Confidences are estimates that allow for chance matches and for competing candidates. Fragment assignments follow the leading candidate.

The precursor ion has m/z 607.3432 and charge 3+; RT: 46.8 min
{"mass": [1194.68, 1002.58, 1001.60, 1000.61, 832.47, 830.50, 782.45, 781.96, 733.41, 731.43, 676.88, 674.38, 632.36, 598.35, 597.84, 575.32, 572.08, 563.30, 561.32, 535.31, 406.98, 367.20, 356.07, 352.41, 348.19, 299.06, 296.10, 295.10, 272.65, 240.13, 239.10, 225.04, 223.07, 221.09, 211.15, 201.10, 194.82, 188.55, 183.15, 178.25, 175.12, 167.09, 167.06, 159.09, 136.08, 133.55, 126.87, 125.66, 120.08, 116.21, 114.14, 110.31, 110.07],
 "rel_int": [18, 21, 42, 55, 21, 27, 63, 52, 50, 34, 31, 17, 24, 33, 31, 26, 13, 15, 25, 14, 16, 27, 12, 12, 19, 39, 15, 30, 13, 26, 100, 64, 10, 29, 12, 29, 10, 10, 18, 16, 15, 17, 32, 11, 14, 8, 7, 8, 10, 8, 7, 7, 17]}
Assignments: 175.12 y1 +R, 561.32 y4 +WLS, 632.36 y5 +A, 731.43 y6 +V, 830.50 y7 +V, 1000.61 y9 +GI, 1194.68 y10 +H(cam), 597.84 y10++, 676.88 y12++ +SA, 733.41 y13++ +L, 781.96 y14++ +P, 272.65 y4-NH3++, 240.13 b3-H2O, 563.30 internal-PLSAH(cam), 110.07 Imm-H, 159.09 Imm-W, 598.35 y10++ M+1
Proposed sequence: GSLPLSAH(cam)GIVVAWLSR
Estimated confidence: likely, 75%
Observed mass: 1819.008 Da

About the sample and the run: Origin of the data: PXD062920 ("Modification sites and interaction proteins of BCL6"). Sample source (organism): Homo sapiens. The study maps post-translational modification sites of the transcriptional repressor BCL6 and identifies its interacting proteins. BCL6 immunocomplexes were separated by gel, and the BCL6 band was excised and analysed by mass spectrometry. Sample details: material: BCL6 immunocomplex gel band; extract: BCL6 immunoprecipitation, in-gel trypsin digest; treatment: bait: BCL6. The proteins underwent trypsin digestion. Which instrument and fragmentation? Orbitrap Fusion Lumos and HCD.